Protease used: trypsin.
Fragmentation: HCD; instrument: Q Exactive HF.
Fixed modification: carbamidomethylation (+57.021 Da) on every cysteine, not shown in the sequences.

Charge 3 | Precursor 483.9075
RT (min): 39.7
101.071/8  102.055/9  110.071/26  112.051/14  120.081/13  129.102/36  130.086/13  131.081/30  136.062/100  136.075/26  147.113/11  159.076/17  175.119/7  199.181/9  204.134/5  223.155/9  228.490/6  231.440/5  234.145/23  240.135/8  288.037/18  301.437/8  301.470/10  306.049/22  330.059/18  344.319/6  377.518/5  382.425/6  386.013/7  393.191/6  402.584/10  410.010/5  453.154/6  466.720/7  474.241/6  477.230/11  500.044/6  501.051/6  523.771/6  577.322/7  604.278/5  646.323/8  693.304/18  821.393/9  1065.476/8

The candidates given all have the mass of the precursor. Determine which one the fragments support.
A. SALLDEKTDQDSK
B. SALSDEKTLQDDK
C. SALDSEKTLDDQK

A
b and y ions matched: 8 for A, 3 for B and 3 for C.

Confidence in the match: near certain, 99%
Fragment assignments: 147.113 -> y1, 234.145 -> y2, 477.230 -> y4, 693.304 -> y6, 821.393 -> y7, 1065.476 -> y9, 646.323 -> y11 2+, 159.076 -> b2, 129.102 -> y1-H2O, 130.086 -> y1-NH3, 466.720 -> y8-H2O 2+, 131.081 -> a2, 101.071 -> imm. Q, 102.055 -> imm. E